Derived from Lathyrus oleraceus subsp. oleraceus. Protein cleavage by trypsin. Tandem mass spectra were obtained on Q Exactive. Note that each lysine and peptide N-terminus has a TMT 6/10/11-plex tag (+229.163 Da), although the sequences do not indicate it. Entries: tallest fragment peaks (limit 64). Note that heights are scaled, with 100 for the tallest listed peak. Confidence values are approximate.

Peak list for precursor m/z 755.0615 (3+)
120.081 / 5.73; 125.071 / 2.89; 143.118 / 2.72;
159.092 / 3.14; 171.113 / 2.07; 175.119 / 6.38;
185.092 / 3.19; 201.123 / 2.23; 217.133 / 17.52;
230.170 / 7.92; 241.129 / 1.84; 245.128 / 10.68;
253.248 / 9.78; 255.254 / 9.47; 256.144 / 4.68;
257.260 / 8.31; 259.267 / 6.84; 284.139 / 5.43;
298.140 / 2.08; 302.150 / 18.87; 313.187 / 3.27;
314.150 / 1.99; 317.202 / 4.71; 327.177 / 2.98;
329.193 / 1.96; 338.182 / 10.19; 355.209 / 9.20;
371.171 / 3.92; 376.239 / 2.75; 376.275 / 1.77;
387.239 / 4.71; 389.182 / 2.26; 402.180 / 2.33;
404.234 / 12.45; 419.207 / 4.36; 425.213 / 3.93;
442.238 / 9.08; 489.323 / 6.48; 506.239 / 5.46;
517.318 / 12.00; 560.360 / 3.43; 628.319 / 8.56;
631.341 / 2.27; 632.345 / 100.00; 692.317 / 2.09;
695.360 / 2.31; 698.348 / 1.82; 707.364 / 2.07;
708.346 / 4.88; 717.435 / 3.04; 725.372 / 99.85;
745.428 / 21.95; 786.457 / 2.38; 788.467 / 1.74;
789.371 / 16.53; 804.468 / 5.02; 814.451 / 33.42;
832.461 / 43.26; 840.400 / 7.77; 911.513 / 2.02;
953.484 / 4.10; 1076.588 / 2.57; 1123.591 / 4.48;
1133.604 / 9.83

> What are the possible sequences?
SSIDISPFGLLDPWSPM[Oxidation]R
Assignment confidence: 99%

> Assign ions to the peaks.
[(120.081, "F immonium"), (143.118, "int(GL-CO)"), (159.092, "W immonium"), (171.113, "int(GL)"), (175.119, "y1"), (185.092, "int(SP)"), (201.123, "int(SI)"), (217.133, "int(PF-CO)"), (230.170, "whole tag"), (245.128, "int(PF)"), (256.144, "int(PW-CO)"), (284.139, "int(PW)"), (302.150, "int(PFG)"), (317.202, "b1"), (355.209, "y3-CH4SO"), (371.171, "int(PWS)"), (376.239, "a2"), (389.182, "int(SPFG)"), (402.180, "y3-NH3"), (404.234, "b2"), (419.207, "y3"), (442.238, "y4-CH4SO"), (489.323, "a3"), (506.239, "y4"), (517.318, "b3"), (628.319, "y5-CH4SO"), (632.345, "b4"), (692.317, "y5"), (717.435, "a5"), (725.372, "y6-CH4SO"), (745.428, "b5"), (789.371, "y6"), (804.468, "a6"), (814.451, "b6-H2O"), (832.461, "b6"), (840.400, "y7-CH4SO"), (953.484, "y8-CH4SO"), (1076.588, "b8"), (1123.591, "y10-CH4SO"), (1133.604, "b9")]

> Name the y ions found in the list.
y1, y3, y4, y5 and y6.

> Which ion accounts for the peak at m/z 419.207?
At m/z 419.207 the ion is y3, which denotes the last 3 residues (PMR), charge 1+.

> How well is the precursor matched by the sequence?
The calculated m/z equals 755.0592; accordingly, the error equals +3.1 ppm.

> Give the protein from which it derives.
Small heat shock protein, chloroplastic (HSP21, P09886, Pisum sativum), residues 83 to 100; number of other genes with the same peptide: 2.